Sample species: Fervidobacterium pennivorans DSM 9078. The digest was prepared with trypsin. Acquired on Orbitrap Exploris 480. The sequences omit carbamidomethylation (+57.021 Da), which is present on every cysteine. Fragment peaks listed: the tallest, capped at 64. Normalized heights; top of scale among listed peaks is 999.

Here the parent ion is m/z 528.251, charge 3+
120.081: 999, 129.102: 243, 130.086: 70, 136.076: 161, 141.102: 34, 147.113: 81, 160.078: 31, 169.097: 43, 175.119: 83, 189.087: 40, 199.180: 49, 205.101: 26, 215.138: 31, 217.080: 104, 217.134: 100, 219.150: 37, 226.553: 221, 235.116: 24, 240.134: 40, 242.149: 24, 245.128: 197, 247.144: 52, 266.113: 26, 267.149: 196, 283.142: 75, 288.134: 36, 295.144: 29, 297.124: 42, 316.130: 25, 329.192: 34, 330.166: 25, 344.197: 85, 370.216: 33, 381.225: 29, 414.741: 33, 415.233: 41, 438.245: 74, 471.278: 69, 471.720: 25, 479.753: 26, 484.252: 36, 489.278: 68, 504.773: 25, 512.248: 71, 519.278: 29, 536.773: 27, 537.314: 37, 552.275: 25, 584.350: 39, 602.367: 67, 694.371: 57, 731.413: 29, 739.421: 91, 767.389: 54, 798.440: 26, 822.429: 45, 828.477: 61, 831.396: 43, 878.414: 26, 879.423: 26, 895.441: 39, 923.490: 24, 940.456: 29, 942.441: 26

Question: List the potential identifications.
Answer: FFSEIQM[Oxidation]M[Oxidation]VGPHK
Estimated probability: 99%

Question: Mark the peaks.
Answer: y1 at 147.113, y3 at 381.225, y4 at 438.245, y5 at 537.314, y7 at 831.396, y9²⁺ at 536.773, b2 at 295.144, y1-H2O at 129.102, y1-NH3 at 130.086, y7-CH4SO at 767.389, y8-CH4SO at 895.441, a2 at 267.149, int(SEI) at 330.166, F immonium at 120.081

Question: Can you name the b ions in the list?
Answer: b2.

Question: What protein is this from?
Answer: Glutamate dehydrogenase (Ferpe_1357, H9UD41), residues 136 to 148.